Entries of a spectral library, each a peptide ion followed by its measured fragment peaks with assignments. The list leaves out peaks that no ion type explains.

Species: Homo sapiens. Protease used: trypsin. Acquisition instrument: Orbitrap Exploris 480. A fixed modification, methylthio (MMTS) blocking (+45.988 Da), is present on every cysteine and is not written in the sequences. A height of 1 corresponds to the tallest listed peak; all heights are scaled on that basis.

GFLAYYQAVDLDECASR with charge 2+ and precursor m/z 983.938
101.071 [0.08](imm. Q) 120.080 [0.07](imm. F) 136.075 [0.21](imm. Y) 177.101 [0.12](a2)
205.097 [0.21](b2) 292.128 [0.11](internal-YQ) 318.181 [0.57](b3) 361.226 [0.05](a4)
389.223 [0.22](b4) 455.193 [0.06](internal-YYQ) 482.184 [0.07](y4) 524.287 [0.13](a5)
552.279 [0.13](b5) 611.227 [0.26](y5) 726.255 [0.16](y6) 839.340 [0.37](y7)
954.365 [0.60](y8) 1053.435 [0.50](y9) 1124.472 [0.92](y10) 1252.529 [0.57](y11)
1415.594 [1.00](y12) 1578.661 [0.43](y13) 1649.694 [0.16](y14)
Confidence: 99%